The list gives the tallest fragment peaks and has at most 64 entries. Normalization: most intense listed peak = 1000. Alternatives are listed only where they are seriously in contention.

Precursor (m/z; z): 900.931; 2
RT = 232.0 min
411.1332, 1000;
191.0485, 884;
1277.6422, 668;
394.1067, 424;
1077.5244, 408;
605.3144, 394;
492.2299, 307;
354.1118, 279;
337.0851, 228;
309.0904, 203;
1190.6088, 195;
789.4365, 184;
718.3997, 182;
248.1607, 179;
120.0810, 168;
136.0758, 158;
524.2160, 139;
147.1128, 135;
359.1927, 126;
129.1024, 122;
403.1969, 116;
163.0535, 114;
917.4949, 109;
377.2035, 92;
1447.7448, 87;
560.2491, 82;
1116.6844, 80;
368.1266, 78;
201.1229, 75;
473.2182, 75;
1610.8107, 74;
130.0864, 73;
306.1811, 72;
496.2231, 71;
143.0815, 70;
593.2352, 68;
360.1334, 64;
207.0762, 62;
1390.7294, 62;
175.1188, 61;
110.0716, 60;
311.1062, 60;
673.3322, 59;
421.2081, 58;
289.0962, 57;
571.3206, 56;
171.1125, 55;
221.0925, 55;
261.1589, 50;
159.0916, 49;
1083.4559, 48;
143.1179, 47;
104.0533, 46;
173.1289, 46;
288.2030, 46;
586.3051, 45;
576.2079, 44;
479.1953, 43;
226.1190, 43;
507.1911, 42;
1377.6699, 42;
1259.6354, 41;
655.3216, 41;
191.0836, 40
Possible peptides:
1. [Carbamyl]-M[Oxidation]YGISLC[Carbamidomethyl]QAILDETK	confident
Molecular formula: C76H125N19O27S2; Monoisotopic mass: 1799.8434 Da; Bonds covered: 14 of 14; Source protein: Annexin A1 (ANXA1, P04083); Protein positions: 318-332; Organism: Homo sapiens; Precursor neutral mass: 1799.847 Da; Stretches of unproven order: none
Fragment matches: 411.1332 = b3; 191.0485 = b1; 1277.6422 = y11; 1077.5244 = y9; 605.3144 = y5; 492.2299 = y4; 354.1118 = b2; 1190.6088 = y10; 789.4365 = y7; 718.3997 = y6; 248.1607 = y2; 136.0758 = Y immonium; 524.2160 = b4; 147.1128 = y1; 359.1927 = y3-H2O; 129.1024 = y1-H2O; 163.0535 = a1; 917.4949 = y8; 377.2035 = y3; 1447.7448 = y13; 201.1229 = int(IS); 473.2182 = int(LC[Carbamidomethyl]QA); 1610.8107 = y14; 130.0864 = y1-NH3; 496.2231 = a4; 593.2352 = b5-H2O; 360.1334 = int(C[Carbamidomethyl]QA); 1390.7294 = y12; 421.2081 = int(YGIS); 289.0962 = int(C[Carbamidomethyl]Q); 171.1125 = int(GI); 221.0925 = int(YG); 1083.4559 = b9; 143.1179 = int(GI-CO); 104.0533 = M immonium; 173.1289 = int(IS-CO); 1259.6354 = y11-H2O

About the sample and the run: Sample from Homo sapiens. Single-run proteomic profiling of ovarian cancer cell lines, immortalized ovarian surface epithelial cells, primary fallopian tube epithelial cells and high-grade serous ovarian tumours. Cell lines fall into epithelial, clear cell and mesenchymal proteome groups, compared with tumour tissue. enzyme=trypsin. Fragmentation by HCD.